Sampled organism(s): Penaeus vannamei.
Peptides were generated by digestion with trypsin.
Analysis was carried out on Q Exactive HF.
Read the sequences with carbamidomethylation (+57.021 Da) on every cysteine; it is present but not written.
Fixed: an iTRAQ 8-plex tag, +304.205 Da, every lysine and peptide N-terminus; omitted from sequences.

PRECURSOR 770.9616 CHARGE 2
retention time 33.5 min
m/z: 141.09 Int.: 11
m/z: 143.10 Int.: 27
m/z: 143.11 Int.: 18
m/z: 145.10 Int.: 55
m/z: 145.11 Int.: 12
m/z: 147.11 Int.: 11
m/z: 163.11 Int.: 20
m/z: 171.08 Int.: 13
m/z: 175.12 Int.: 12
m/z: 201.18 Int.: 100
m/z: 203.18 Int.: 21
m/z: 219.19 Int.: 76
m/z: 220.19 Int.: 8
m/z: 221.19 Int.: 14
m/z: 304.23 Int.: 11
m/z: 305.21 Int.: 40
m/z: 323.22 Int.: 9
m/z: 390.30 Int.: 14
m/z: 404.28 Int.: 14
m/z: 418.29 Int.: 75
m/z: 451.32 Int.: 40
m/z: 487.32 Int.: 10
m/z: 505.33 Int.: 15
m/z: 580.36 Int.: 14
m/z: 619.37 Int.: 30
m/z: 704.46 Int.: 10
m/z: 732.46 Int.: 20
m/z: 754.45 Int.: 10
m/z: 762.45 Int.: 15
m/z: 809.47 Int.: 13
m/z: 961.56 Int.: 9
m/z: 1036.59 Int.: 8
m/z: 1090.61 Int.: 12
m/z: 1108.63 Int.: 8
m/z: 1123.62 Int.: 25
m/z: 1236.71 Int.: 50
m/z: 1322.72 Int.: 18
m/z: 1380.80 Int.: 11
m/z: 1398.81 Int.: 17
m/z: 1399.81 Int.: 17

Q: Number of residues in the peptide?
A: Number of residues: 8.

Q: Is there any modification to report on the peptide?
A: No.

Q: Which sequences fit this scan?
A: {"LSNLTQEK": 0.99}

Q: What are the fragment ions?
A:
* 451.32 = y(1)
* 580.36 = y(2)
* 809.47 = y(4)
* 1036.59 = y(6)
* 1123.62 = y(7)
* 418.29 = b(1)
* 505.33 = b(2)
* 619.37 = b(3)
* 732.46 = b(4)
* 961.56 = b(6)
* 1090.61 = b(7)
* 487.32 = b(2)-H2O
* 390.30 = a(1)
* 704.46 = a(4)
* 762.45 = p-NH3++

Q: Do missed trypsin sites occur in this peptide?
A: Zero missed sites.